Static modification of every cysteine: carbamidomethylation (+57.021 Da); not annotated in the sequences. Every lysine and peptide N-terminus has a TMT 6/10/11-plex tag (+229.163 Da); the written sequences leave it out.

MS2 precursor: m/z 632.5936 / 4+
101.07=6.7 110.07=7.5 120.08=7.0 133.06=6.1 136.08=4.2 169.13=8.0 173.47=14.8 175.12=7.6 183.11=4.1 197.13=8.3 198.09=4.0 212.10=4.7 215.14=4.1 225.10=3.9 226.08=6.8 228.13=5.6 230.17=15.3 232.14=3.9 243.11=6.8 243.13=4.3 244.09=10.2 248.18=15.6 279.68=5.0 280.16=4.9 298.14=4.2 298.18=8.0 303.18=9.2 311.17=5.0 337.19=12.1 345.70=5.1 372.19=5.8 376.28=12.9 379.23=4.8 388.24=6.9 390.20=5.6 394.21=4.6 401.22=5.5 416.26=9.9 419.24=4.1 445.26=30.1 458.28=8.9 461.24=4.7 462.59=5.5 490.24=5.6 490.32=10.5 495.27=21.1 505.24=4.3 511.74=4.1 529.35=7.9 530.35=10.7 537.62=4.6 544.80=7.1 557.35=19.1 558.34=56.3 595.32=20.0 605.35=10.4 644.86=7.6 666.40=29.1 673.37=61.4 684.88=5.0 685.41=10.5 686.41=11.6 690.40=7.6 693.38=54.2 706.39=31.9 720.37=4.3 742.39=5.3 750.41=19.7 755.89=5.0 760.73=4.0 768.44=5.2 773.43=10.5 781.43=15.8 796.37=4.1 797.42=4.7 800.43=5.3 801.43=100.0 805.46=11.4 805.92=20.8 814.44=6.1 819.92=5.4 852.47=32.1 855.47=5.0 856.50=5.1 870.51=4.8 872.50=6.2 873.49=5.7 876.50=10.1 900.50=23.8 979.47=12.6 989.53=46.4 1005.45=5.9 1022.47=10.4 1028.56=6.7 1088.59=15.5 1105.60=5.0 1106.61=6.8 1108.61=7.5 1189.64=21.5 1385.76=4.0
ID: SAGLDQVQNPVTVHADHLIAGR 99%
PTMs: only the fixed ones; Elemental formula: C106[13C]4H180N33[15N]O34; Calculated monoisotopic mass: 2526.3506 Da; Intensity explained: 65%; From protein: Aconitate hydratase, mitochondrial (CTHT_0048840, G0SB45); Location: 118-139; Observed mass: 2526.345 Da; Stretches of unproven order: S1-A2
Identified fragments:
  175.12 y1
  232.14 y2
  303.18 y3
  416.26 y4
  529.35 y5
  666.40 y6
  781.43 y7
  852.47 y8
  989.53 y9
  495.27 y9(2+)
  1088.59 y10
  544.80 y10(2+)
  1189.64 y11
  595.32 y11(2+)
  644.86 y12(2+)
  1385.76 y13
  693.38 y13(2+)
  462.59 y13(3+)
  750.41 y14(2+)
  814.44 y15(2+)
  388.24 b2
  445.26 b3
  558.34 b4
  673.37 b5
  801.43 b6
  900.50 b7
  1028.56 b8
  742.39 b19(3+)
  805.92 y15-NH3(2+)
  530.35 a4
  773.43 a6
  872.50 a7
  169.13 int(PV-CO)
  197.13 int(PV)
  212.10 int(NP)
  228.13 int(QV)
  243.11 int(QN)
  244.09 int(DQ)
  280.16 int(PVT-H2O)
  298.18 int(PVT)
  311.17 int(NPV)
  101.07 Q immonium
  110.07 H immonium
  230.17 intact tag

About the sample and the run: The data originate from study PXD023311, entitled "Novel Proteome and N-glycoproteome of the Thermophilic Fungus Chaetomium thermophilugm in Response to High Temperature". Sample: Thermochaetoides thermophila. The peptides result from digestion with trypsin. Spectra were acquired by HCD fragmentation; the instrument was Q Exactive Plus.